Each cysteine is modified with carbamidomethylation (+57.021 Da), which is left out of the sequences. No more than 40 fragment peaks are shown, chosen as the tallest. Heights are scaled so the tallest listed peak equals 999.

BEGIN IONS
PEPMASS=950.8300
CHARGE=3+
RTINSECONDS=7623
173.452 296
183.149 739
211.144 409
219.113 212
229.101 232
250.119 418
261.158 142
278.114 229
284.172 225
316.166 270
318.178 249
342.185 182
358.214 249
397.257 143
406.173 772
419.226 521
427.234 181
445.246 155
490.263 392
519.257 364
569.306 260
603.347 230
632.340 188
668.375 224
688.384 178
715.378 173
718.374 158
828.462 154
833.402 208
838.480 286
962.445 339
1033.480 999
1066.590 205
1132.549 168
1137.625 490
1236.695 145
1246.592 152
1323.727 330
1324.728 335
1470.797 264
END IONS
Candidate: NYQLLTLKPMIFAANVAEDDLATGNK
Reliability: secure, 99%
PTMs: none | Formula: C127H204N32O40S | Error: +1.7 ppm | Explained intensity: 55% | Source protein: Ribosome-binding ATPase YchF (ychF, D5RB30) | Taxon: Fusobacterium nucleatum | Observed mass: 2849.468 Da
Peak labels: 1033.480 y10; 406.173 b3; 419.226 y4; 250.119 a2; 490.263 y5; 519.257 b4; 962.445 y9; 318.178 y3; 229.101 int(PM); 603.347 y6; 278.114 b2; 219.113 int(FA); 833.402 y8; 632.340 b5; 342.185 int(PMI); 715.378 b6-18; 1132.549 y11; 718.374 y7; 828.462 b7-18; 1246.592 y12; 261.158 y2

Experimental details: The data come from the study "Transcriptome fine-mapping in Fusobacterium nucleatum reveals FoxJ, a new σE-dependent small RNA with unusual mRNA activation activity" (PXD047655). Organism(s): Fusobacterium nucleatum subsp. nucleatum ATCC 23726. Experimental condition: strain: ATCC 23726; material: cells; genome: NZ_CP028109.1. Cleaved with trypsin. The instrument in this experiment was Orbitrap Fusion; ions were fragmented by HCD.